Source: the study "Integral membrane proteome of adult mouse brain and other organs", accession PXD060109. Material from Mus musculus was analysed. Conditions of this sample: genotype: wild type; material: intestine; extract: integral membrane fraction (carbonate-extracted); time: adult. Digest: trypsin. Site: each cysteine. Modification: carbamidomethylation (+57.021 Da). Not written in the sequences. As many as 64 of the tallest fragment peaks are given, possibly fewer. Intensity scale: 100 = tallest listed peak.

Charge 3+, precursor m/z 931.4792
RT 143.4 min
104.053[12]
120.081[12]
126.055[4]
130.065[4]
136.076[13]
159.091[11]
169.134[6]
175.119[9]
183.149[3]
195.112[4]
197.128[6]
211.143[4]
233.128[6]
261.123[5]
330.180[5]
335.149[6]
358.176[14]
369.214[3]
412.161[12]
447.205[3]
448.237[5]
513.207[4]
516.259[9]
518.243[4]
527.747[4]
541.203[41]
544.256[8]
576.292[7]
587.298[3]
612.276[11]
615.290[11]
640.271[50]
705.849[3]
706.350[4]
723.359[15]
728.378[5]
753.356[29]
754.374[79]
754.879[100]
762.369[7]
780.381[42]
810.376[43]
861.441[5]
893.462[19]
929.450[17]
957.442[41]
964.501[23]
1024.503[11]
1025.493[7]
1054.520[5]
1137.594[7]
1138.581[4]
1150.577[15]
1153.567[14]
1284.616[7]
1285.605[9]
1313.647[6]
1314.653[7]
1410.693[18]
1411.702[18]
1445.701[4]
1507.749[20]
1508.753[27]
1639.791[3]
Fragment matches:
ion	m/z
y1	175.12
y7	762.37
y8	861.44
y9	1024.50
y10	1137.59
b3	369.21
b11	1445.70
b11^2	723.36
y18-17^2	1054.52
b10-18	1313.65
b10-17	1314.65
immonium Y	136.08
immonium W	159.09
Match: (fo)-ILNWLKEEYNNPLIYVTENGVSR
Probability: 40%
Other candidates: something else (prob. 60%)
Observed mass: 2791.416 Da